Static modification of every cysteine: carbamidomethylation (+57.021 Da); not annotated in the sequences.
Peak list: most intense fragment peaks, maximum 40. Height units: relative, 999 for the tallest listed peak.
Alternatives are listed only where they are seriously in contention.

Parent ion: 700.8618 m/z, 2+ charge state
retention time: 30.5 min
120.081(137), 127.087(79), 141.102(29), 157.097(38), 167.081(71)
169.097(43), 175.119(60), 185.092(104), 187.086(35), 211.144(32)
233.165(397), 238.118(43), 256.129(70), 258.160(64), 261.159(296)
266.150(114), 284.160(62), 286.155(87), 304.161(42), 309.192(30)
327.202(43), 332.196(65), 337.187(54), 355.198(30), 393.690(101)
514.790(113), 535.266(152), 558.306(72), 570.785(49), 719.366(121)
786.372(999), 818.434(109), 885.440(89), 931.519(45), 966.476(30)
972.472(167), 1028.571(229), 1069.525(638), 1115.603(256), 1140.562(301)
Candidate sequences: {"FIAPSVPQQEER": "99%"}
Modifications: none
Molecular formula: C62H97N17O20
Calculated mass: 1399.7096 Da
Precursor mass error: -0.4 ppm
Share of listed intensity explained: 75%
Bonds covered: 7 of 11
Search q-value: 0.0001
Order taken from the database: F1-I2, P7-E10
Ions assigned:
y1: 175.119
y2: 304.161
y6: 786.372
y6 2+: 393.690
y7: 885.440
y8: 972.472
y9: 1069.525
y9 2+: 535.266
y10: 1140.562
y10 2+: 570.785
b2: 261.159
b3: 332.196
a2: 233.165
AP-CO internal: 141.102
PS-CO internal: 157.097
PS-H2O internal: 167.081
AP internal: 169.097
PS internal: 185.092
APS-H2O internal: 238.118
APS internal: 256.129
PSV-H2O internal: 266.150
PSV internal: 284.160
APSV internal: 355.198
imm F: 120.081

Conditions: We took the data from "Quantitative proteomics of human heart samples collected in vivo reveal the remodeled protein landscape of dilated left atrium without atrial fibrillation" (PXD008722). The biological source of the sample is Homo sapiens. Sample conditions: material: right atrium biopsy; clinical group: mitral valve regurgitation; fraction: 10. Proteins were subjected to digestion with trypsin. Tandem mass spectra were obtained on Q Exactive by means of HCD fragmentation.